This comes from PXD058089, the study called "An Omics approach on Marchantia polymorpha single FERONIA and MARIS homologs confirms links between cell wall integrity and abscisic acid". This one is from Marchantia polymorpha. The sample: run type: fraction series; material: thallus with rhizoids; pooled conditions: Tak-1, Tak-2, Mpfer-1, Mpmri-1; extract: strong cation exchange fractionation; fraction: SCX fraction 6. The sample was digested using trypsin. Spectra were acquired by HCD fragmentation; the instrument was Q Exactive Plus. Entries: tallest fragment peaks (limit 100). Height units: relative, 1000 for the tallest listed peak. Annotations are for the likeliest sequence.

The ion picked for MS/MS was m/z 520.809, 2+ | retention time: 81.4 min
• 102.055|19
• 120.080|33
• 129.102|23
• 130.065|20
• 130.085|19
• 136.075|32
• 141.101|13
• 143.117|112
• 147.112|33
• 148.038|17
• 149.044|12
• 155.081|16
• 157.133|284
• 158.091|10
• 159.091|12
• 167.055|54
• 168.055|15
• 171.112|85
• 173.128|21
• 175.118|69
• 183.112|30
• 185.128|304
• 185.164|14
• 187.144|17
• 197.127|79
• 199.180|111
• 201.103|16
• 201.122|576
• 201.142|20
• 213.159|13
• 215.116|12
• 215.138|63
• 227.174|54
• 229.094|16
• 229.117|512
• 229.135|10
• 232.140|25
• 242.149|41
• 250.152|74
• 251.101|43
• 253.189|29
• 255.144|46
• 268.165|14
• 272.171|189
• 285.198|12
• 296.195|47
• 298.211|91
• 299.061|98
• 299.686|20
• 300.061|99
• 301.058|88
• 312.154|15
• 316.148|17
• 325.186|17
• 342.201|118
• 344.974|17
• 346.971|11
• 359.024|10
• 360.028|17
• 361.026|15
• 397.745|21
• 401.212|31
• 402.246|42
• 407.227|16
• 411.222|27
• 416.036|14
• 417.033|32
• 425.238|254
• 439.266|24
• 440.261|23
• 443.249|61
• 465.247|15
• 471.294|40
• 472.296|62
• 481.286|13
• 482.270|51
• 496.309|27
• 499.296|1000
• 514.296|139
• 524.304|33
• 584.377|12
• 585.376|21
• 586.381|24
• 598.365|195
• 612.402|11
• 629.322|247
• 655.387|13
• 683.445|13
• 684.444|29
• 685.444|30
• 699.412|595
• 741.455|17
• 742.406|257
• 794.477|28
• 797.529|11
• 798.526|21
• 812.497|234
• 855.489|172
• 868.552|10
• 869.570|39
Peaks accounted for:
175.118,y1
232.140,y2
402.246,y4
499.296,y5
250.152,y5²⁺
598.365,y6
299.686,y6²⁺
699.412,y7
812.497,y8
229.117,b2
342.201,b3
443.249,b4
158.091,y1-NH3
482.270,y5-NH3
397.745,y8-H2O²⁺
425.238,b4-H2O
524.304,b5-H2O
201.122,a2
155.081,internal PG
187.144,internal LT-CO
197.127,internal VP
199.180,internal LL-CO
215.138,internal LT
227.174,internal LL
268.165,internal PGI
325.186,internal PGIG
Top hit: DLLTVPGIGR (high, 99%)
Molecular formula: C46H81N13O14; Calculated monoisotopic mass: 1039.6026 Da; Source protein: Deoxynucleoside kinase domain-containing protein (AXG93_4762s1050, A0A176W368); Location: 281-290; Protein's organism: Marchantia polymorpha
Probable co-eluting peptide: AVALVLPNLK [z=2] - y1 147.112, b2 171.112, b3 242.149, y4 471.294, y5 584.377, y6 683.445